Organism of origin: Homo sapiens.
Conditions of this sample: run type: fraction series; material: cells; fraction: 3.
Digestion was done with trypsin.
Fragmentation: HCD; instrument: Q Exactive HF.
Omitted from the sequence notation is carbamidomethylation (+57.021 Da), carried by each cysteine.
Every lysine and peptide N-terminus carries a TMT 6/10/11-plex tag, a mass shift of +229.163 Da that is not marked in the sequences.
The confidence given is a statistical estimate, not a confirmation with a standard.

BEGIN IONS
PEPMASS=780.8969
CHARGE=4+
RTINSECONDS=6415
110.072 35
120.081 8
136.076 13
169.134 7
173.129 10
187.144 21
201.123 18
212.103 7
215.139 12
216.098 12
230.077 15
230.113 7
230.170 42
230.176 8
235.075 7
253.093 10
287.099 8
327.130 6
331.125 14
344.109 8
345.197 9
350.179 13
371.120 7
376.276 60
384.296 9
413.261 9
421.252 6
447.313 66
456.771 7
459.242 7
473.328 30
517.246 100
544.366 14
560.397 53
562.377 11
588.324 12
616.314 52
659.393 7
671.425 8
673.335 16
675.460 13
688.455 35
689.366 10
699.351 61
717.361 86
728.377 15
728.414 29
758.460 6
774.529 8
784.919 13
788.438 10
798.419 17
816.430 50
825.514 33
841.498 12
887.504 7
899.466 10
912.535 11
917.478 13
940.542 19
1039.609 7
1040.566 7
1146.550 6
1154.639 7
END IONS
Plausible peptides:
#1 DGDVTVTNDGATILSMM[Oxidation]DVDHQIAK, probability 55%
#2 DGDVTVTNDGATILSM[Oxidation]MDVDHQIAK, probability 45%
From protein: T-complex protein 1 subunit epsilon (CCT5, P48643)
Taxon: Homo sapiens
Measured neutral mass: 3119.558 Da
Fragment annotation under the best match:
376.276  y1
447.313  y2
560.397  y3
688.455  y4
825.514  y5
413.261  y5^2
940.542  y6
1039.609  y7
1154.639  y8
345.197  b1
517.246  b3
616.314  b4
717.361  b5
816.430  b6
917.478  b7
1146.550  b9
671.425  y4-NH3
699.351  b5-H2O
798.419  b6-H2O
899.466  b7-H2O
689.366  a5
788.438  a6
173.129  int. VT-CO
187.144  int. TI-CO
201.123  int. VT
212.103  int. GAT-H2O
215.139  int. TI
216.098  int. TN
230.077  int. ND
230.113  int. GAT
253.093  int. DH
287.099  int. NDG
331.125  int. TND
110.072  imm(H)
230.170  tag ion